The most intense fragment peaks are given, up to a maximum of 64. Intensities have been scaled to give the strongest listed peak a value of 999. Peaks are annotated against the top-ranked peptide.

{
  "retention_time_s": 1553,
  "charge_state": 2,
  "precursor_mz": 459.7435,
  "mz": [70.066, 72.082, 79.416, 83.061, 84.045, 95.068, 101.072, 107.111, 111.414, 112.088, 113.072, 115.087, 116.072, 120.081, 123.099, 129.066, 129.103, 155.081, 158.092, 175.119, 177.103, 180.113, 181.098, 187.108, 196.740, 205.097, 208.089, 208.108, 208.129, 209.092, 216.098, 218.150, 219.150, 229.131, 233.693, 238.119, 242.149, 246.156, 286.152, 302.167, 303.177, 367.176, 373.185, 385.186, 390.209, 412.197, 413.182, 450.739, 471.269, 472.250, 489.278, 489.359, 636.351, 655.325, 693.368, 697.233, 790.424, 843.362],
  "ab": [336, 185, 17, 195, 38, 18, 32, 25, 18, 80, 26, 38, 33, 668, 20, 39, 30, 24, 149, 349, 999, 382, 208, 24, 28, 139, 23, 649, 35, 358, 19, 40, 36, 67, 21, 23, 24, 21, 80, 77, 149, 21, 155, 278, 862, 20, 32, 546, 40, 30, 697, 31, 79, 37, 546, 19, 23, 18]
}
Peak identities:
175.119,y1 +R
246.156,y2 +A
303.177,y3 +G
390.209,y4 +S
489.278,y5 +V
636.351,y6 +F
693.368,y7 +G
790.424,y8 +P
158.092,y1-NH3
229.131,y2-NH3
286.152,y3-NH3
373.185,y4-NH3
471.269,y5-H2O
472.250,y5-NH3
208.108,b2-H2O
209.092,b2-NH3
412.197,b4-H2O
413.182,b4-NH3
655.325,b7-H2O
101.072,a1
450.739,precursor-H2O(2+)
129.066,int GA
155.081,int PG
177.103,int GF-CO
187.108,int VS
205.097,int GF
216.098,int SGA
70.066,Imm-P
72.082,Imm-V
84.045,Imm-Q-NH3
112.088,Imm-R-NH3
120.081,Imm-F
Leading candidate: QPGFVSGAR
Posterior probability: 0.99
Mods: none; Intensity explained: 82%; Backbone bonds with an ion: 8 of 8; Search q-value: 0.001; Order taken from the database: none

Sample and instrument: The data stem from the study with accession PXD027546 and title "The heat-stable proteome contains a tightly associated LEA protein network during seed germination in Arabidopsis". Sample organism: Arabidopsis thaliana. Proteolysis was carried out with trypsin. Instrument: Q Exactive HF (fragmentation by HCD).